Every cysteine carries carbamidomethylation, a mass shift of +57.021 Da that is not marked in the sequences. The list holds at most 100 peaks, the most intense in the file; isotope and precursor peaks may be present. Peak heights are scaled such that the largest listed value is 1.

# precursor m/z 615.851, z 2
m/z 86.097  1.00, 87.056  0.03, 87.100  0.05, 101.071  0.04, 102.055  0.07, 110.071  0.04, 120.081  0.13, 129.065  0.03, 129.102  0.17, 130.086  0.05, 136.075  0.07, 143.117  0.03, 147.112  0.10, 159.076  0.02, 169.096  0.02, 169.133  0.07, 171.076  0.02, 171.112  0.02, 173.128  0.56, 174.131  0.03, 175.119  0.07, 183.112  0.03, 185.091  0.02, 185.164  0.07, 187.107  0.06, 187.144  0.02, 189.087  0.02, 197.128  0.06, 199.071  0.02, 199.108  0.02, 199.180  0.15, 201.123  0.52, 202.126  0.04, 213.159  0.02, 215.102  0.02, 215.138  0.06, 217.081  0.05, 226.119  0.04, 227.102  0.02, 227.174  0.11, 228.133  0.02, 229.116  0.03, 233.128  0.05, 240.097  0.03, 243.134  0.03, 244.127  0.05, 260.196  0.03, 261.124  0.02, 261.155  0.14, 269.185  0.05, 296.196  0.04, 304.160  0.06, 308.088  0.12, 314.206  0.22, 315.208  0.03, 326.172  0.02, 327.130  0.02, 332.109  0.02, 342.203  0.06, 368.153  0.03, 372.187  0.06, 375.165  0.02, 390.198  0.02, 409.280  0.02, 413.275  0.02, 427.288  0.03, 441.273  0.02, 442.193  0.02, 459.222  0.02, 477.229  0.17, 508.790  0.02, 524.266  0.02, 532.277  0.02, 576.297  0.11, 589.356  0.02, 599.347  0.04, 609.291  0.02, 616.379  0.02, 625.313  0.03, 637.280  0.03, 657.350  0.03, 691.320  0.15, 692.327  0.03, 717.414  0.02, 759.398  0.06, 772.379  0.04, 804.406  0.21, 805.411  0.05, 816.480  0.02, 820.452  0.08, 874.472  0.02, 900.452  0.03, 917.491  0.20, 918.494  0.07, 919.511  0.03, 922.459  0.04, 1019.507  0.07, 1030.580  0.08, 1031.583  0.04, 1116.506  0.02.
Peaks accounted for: 147.11 (y1 +K), 261.16 (y2 +N), 390.20 (y3 +E), 477.23 (y4 +S), 576.30 (y5 +V), 691.32 (y6 +D), 804.41 (y7 +L), 917.49 (y8 +L), 1030.58 (y9 +I), 201.12 (b2 +SL), 314.21 (b3 +I), 427.29 (b4 +L), 129.10 (y1-18), 130.09 (y1-17), 244.13 (y2-17), 372.19 (y3-18), 459.22 (y4-18), 183.11 (b2-18), 296.20 (b3-18), 409.28 (b4-18), 173.13 (a2), 169.10 (int. VS-18), 187.11 (int. VS), 189.09 (int. SE-28), 199.07 (int. SE-18), 199.18 (int. LI-28), 215.10 (int. DV), 217.08 (int. SE), 227.17 (int. LI), 229.12 (int. LD), 342.20 (int. LLD), 441.27 (int. LLDV), 86.10 (imm(L/I)), 87.06 (imm(N)), 102.06 (imm(E)), 87.10 (imm(L/I)+i), 174.13 (a2+i), 202.13 (b2+i), 315.21 (b3+i), 692.33 (y6+i), 805.41 (y7+i), 918.49 (y8+i), 1031.58 (y9+i)
Match: SLILLDVSENK (firm)
Chemical formula: C54H95N13O19
Protein: Lumican (lum, Q6IQQ7)
Location: 191-201
Organism: Danio rerio
Observed mass: 1229.687 Da
Residues whose order the peaks leave open: S1-L2

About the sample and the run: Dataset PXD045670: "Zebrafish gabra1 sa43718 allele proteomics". Species of origin: Danio rerio. Experimental condition: material: whole brain homogenate. Enzymatic digestion was performed using trypsin. Note that the instrument was Q Exactive.